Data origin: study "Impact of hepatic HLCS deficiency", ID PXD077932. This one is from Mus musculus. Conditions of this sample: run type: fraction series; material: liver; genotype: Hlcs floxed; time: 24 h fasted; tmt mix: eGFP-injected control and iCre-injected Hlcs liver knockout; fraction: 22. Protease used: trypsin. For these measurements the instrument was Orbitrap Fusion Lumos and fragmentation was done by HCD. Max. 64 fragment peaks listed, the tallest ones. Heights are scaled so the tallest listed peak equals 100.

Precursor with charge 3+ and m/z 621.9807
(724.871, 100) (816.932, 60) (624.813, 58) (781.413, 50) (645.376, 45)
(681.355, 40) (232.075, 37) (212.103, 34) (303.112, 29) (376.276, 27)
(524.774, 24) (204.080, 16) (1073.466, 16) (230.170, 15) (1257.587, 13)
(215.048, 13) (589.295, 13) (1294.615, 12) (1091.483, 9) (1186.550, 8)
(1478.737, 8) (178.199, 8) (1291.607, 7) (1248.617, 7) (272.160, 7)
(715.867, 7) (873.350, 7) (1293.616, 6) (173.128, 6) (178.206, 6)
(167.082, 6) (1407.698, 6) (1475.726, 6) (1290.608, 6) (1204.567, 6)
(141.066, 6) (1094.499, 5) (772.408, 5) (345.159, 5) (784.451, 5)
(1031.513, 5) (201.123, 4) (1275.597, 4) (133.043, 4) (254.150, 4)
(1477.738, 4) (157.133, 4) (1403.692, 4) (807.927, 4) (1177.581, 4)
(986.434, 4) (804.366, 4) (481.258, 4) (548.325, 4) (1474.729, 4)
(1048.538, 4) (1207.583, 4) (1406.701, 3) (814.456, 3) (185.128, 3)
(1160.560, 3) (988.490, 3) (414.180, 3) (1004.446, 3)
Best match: AC[+57.0215]ALSIAESC[+57.0215]RPGDK[+229.1629] (almost certain)
Modifications: carbamidomethylation on C2, carbamidomethylation on C10 and a TMT 6/10/11-plex tag on K15; Elemental formula: C73[13C]4H131N22[15N]O26S2; Theoretical neutral mass: 1862.9182 Da; Error: +1.1 ppm; Explained intensity: 72%; Bonds covered: 11 of 14; Protein's organism: Mus musculus; Observed mass: 1862.920 Da; Residues whose order the peaks leave open: A1-C2, C10-R11, G13-D14
Annotation: y1 +K[+229.1629] at 376.276, y3 +GD at 548.325, y4 +P at 645.376, y6(2+) +C[+57.0215]R at 481.258, y7 +S at 1048.538, y7(2+) at 524.774, y8 +E at 1177.581, y8(2+) at 589.295, y9 +A at 1248.617, y9(2+) at 624.813, y10(2+) +I at 681.355, y11(2+) +S at 724.871, y12(2+) +L at 781.413, y13(2+) +A at 816.932, b2 +AC[+57.0215] at 232.075, b3 +A at 303.112, y5-17 at 784.451, y7-17 at 1031.513, y8-17 at 1160.560, y11-18(2+) at 715.867, y12-18(2+) at 772.408, y13-18(2+) at 807.927, a2 at 204.080, internal-AL-28 at 157.133, internal-LS-28 at 173.128, internal-AL at 185.128, internal-LS at 201.123, internal-ALS-18 at 254.150, internal-ALS at 272.160, internal-C[+57.0215]AL at 345.159, Imm-C(cam) at 133.043, whole tag at 230.170